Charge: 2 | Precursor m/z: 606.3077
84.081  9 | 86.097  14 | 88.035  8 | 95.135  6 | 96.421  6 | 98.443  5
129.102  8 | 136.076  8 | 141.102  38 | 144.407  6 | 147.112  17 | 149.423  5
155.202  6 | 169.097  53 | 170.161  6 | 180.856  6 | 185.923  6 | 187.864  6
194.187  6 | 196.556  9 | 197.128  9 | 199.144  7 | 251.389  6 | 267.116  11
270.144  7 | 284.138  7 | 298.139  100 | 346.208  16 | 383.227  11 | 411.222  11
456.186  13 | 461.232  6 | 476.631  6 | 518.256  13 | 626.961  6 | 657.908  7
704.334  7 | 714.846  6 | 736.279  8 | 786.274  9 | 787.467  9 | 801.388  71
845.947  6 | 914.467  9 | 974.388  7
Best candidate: PAEIPWGDAGAK [0.99]
Mods: none
Calculated monoisotopic mass: 1210.5982 Da
Mass error: +2.2 ppm
Share of listed intensity explained: 69%
Bond coverage: 8 of 11
Protein match: Glyceraldehyde-3-phosphate dehydrogenase (GAPDHS, A0A671WFH9)
Position in protein: 81-92
Protein's organism: Sparus aurata
Observed mass: 1210.601 Da
Peak identities: immonium K-NH3 = 84.08, immonium L/I = 86.10, y1-H2O = 129.10, a2 = 141.10, y1 = 147.11, b2 = 169.10, a3 = 270.14, int PW = 284.14, b3 = 298.14, y4 = 346.21, a4 = 383.23, b4 = 411.22, int PWGD = 456.19, y5 = 461.23, y6 = 518.26, y7 = 704.33, y8 = 801.39, y9 = 914.47

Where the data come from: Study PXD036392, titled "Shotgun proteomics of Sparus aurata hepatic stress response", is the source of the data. The origin of the sample is Sparus aurata. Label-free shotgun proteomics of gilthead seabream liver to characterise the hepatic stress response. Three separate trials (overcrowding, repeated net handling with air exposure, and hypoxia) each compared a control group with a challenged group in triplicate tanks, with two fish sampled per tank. Sample conditions: material: liver; trial: net handling; time: 45 days. Proteolysis was carried out with trypsin. The instrument was Q Exactive.